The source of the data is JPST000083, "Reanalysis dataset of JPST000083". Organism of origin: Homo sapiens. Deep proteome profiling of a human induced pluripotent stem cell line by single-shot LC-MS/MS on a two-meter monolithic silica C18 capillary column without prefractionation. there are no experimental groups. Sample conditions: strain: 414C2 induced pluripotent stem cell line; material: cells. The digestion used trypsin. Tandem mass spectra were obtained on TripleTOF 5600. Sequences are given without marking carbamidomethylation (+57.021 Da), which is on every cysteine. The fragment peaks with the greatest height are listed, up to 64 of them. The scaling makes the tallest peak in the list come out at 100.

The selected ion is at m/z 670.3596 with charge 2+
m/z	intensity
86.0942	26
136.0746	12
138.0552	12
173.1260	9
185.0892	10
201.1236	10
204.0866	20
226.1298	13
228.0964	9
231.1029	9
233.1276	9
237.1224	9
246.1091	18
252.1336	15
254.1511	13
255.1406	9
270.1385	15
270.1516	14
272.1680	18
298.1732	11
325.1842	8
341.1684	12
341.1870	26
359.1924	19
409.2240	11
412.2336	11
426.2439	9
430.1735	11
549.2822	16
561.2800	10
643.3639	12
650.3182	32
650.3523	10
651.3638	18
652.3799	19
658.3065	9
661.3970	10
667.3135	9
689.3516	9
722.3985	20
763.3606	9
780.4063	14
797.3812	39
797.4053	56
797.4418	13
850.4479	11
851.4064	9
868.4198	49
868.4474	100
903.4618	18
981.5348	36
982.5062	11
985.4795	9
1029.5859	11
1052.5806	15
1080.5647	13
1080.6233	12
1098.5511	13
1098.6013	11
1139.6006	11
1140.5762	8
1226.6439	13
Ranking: {"LSSAIAFTYNPR": 0.99}
Modified residues: none
Formula: C61H94N16O18
Calculated mass: 1338.6932 Da
Cleavages seen: 7 of 11
From protein: Lipopolysaccharide-responsive and beige-like anchor protein (LRBA, P50851)
Measured neutral mass: 1338.705 Da
Residues the ladder does not order: L1-S2, S3-A4, Y9-N10, P11-R12
What each peak is: 86.0942: immonium L/I, 136.0746: immonium Y, 173.1260: a2, 201.1236: b2, 228.0964: SSA-H2O internal, 246.1091: SSA internal, 255.1406: y2-NH3, 272.1680: y2, 341.1870: b4-H2O, 359.1924: b4, 549.2822: y4, 561.2800: y10-H2O²⁺, 650.3182: y5, 797.4053: y6, 851.4064: y7-NH3, 868.4198: y7, 981.5348: y8, 1139.6006: y10